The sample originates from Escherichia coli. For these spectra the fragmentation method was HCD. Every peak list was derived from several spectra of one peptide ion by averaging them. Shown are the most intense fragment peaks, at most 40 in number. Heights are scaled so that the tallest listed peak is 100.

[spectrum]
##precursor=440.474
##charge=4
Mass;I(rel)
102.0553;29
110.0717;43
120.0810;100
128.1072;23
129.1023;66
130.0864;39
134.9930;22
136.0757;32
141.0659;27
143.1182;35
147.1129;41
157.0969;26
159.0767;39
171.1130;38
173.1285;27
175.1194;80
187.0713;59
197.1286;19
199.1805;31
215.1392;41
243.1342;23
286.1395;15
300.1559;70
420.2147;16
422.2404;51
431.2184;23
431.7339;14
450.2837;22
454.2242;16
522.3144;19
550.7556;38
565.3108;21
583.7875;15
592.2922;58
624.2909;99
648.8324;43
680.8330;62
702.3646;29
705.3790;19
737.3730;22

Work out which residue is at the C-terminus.
The residue is arginine (R).

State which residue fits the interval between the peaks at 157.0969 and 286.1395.
The match is glutamate (E): gap 129.0426, residue mass 129.0426.

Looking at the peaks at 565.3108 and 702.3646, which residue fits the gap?
The distance between the peaks is 137.0538, which fits the residue mass of histidine (H), 137.0589.

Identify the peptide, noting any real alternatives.
VGELLFNM[Oxidation]HHDFKR
Conf.: high, 99%

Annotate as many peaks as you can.
120.0810 = imm(F) | 624.2909 = y9++ | 175.1194 = y1 | 300.1559 = internal-GEL | 129.1023 = a2 | 680.8330 = y10++ | 187.0713 = internal-GE | 592.2922 = y9-CH4SO++ | 110.0717 = imm(H) | 648.8324 = y10-CH4SO++ | 215.1392 = internal-EL-CO | 159.0767 = internal-GE-CO | 550.7556 = y8++ | 702.3646 = y5 | 102.0553 = imm(E) | 157.0969 = b2 | 243.1342 = internal-EL | 450.2837 = y3 | 737.3730 = y11++ | 565.3108 = y4 | 705.3790 = y11-CH4SO++ | 420.2147 = y6++ | 454.2242 = y10+++ | 286.1395 = b3

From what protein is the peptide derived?
Carboxy-S-adenosyl-L-methionine synthase (cmoA, P76290), residues 173 to 186.

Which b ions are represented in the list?
b2 and b3.